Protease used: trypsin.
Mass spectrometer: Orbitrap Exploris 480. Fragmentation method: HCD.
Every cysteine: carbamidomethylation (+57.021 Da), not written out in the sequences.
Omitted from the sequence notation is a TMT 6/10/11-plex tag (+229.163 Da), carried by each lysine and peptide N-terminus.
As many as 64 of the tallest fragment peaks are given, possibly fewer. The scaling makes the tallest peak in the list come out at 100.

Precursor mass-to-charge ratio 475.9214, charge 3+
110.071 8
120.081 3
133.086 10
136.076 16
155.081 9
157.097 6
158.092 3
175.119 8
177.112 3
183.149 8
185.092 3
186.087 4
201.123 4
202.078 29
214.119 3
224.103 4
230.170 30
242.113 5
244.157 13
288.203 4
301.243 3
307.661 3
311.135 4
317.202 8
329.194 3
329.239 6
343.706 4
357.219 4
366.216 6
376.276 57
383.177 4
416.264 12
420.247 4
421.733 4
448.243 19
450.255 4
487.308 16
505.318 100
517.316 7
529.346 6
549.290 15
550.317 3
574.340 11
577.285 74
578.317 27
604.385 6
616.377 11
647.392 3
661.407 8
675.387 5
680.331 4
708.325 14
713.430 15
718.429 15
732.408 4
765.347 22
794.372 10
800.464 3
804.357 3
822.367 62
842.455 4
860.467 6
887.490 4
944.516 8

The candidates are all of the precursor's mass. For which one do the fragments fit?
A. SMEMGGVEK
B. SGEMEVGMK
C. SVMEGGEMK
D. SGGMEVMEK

A, which is SMEMGGVEK. Matching b and y ions: 11 for A, 2 for B, 3 for C and 3 for D.

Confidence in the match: 0.99
Marked peaks: 157.10 internal GV; 214.12 internal GGV; 230.17 whole tag; 244.16 y2-H2O(2+); 317.20 b1; 376.28 y1; 420.25 a2; 448.24 b2; 487.31 y2-H2O; 505.32 y2; 549.29 a3; 577.29 b3; 604.39 y3; 661.41 y4; 680.33 a4; 708.33 b4; 718.43 y5; 765.35 b5; 794.37 a6; 804.36 b6-H2O; 822.37 b6